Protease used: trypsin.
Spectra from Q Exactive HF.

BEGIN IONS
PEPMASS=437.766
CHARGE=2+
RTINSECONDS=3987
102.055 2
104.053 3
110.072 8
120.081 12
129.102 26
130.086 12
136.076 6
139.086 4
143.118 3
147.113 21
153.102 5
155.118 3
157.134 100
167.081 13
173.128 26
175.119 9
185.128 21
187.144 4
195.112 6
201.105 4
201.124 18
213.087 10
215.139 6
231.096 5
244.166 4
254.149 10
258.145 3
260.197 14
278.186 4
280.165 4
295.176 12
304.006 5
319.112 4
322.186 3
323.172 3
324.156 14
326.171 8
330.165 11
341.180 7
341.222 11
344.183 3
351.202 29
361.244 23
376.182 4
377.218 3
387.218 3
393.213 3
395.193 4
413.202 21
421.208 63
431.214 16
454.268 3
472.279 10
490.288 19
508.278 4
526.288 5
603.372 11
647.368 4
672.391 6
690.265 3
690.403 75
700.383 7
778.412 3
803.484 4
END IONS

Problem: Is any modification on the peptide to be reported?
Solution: Negative.

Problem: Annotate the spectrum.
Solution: y1 (147.113) | y2 (260.197) | y3 (361.244) | y4 (490.288) | y5 (603.372) | y6 (690.403) | y7 (803.484) | b2 (185.128) | y1-H2O (129.102) | y1-NH3 (130.086) | y4-H2O (472.279) | y6-H2O (672.391) | b3-H2O (254.149) | a2 (157.134) | a3 (244.166) | int. LS-CO (173.128) | int. TL-CO (187.144) | int. LS (201.124) | int. ET-H2O (213.087) | int. TL (215.139) | int. ET (231.096) | int. IET-H2O (326.171) | int. SIE (330.165) | int. IET (344.183) | int. SIET (431.214) | imm E (102.055)

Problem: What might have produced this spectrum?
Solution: ALSIETLK
How sure: 0.99

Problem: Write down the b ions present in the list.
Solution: b2.

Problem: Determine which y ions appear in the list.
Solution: y1, y2, y3, y4, y5, y6 and y7.

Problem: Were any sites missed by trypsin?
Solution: No missed sites.

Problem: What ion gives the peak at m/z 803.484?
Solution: m/z 803.484 is identified as y7, representing the last 7 residues (LSIETLK), charge 1+.